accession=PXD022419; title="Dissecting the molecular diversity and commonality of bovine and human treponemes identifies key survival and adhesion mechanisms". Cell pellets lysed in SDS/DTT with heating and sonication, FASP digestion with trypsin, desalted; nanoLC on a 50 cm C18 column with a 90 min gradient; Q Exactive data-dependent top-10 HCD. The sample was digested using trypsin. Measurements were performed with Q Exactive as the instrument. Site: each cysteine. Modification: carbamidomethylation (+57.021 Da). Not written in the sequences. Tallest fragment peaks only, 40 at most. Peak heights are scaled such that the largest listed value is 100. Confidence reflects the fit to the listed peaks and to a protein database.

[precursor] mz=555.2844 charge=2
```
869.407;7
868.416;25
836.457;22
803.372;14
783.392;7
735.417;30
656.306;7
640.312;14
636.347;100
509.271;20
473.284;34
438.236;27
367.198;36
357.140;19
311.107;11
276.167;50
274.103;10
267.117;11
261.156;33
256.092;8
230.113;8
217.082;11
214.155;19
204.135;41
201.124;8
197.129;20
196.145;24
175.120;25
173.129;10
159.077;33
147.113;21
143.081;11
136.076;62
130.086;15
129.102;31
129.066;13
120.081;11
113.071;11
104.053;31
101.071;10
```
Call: TGDTVYGQIR
Confidence: 99%
Molecular formula: C47H76N14O17; Calculated monoisotopic mass: 1108.5513 Da; Precursor mass error: +2.7 ppm; Intensity explained: 39%; Cleavages seen: 6 of 9; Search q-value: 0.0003; Measured neutral mass: 1108.554 Da
Peak assignments: {"636.347": "y5", "136.076": "imm(Y)", "473.284": "y4", "159.077": "b2", "735.417": "y6", "175.120": "y1", "836.457": "y7", "357.140": "b4-18", "274.103": "b3", "101.071": "imm(Q)", "256.092": "b3-18"}
Likely co-fragmented peptide: ASM[Oxidation]YMAAYGK, charge 2, m/z 554.75; its peaks: y1 147.113, y2 204.135, y3 367.198, y4 438.236, y5 509.271, y6 640.312, y7 803.372